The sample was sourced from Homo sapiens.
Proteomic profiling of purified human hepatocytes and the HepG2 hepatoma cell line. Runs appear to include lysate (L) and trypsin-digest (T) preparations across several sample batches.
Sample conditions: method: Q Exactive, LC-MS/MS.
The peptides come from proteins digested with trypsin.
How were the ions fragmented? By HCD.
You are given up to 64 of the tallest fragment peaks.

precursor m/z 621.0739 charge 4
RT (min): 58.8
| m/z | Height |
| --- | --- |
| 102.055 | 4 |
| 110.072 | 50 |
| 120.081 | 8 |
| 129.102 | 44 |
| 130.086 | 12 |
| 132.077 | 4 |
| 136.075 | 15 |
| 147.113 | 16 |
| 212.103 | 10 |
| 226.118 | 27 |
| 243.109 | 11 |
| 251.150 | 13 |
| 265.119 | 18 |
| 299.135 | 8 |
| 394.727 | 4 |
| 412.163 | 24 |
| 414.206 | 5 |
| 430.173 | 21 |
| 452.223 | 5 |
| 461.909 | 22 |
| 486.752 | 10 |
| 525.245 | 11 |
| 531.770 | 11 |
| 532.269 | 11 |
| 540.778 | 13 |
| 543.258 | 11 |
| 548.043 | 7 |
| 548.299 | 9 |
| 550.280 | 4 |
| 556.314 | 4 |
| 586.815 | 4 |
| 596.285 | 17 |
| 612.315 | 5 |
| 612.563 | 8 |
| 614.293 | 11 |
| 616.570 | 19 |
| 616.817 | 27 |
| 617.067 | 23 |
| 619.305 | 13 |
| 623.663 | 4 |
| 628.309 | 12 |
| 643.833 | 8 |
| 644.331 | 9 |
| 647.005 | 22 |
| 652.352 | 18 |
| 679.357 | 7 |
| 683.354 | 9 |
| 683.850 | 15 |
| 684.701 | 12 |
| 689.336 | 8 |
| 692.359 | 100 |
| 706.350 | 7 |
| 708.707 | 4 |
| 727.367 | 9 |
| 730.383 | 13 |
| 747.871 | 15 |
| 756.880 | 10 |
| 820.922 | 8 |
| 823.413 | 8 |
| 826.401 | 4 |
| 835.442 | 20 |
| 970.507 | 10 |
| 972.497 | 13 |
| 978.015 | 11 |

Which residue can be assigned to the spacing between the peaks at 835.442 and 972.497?
Peak-to-peak difference 137.055; matches histidine (H), residue mass 137.059.

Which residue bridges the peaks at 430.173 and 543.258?
The distance between the peaks is 113.085, which fits the residue mass of leucine or isoleucine (L/I), 113.084.

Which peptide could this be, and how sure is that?
EYHLAINKEPNSLHGGVRGFDK, almost certain, 99%

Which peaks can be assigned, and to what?
a(1) (102.055); imm(H) (110.072); imm(F) (120.081); y(1)-H2O (129.102); y(1)-NH3 (130.086); imm(Y) (136.075); y(1) (147.113); internal PN (212.103); internal HL (251.150); a(2) (265.119); internal PNS (299.135); b(3)-H2O (412.163); b(3) (430.173); internal NSLH (452.223); y(13)³⁺ (461.909); y(9)²⁺ (486.752); b(4)-H2O (525.245); b(9)-H2O²⁺ (540.778); b(4) (543.258); y(20)⁴⁺ (548.043); y(20)⁴⁺ iso1 (548.299); y(11)²⁺ (586.815); b(5)-H2O (596.285); b(5) (614.293); parent-H2O⁴⁺ (616.570); parent-NH3⁴⁺ (616.817); parent-NH3⁴⁺ iso1 (617.067); y(12)²⁺ (643.833); y(12)²⁺ iso1 (644.331); y(18)³⁺ (647.005); y(13)-H2O²⁺ (683.354); y(13)-NH3²⁺ (683.850); y(19)³⁺ (684.701); y(13)²⁺ (692.359); b(6) (727.367); y(20)³⁺ (730.383); y(14)-H2O²⁺ (747.871); y(14)²⁺ (756.880); y(15)²⁺ (820.922); b(7)-H2O (823.413); y(8) (835.442); y(9) (972.497)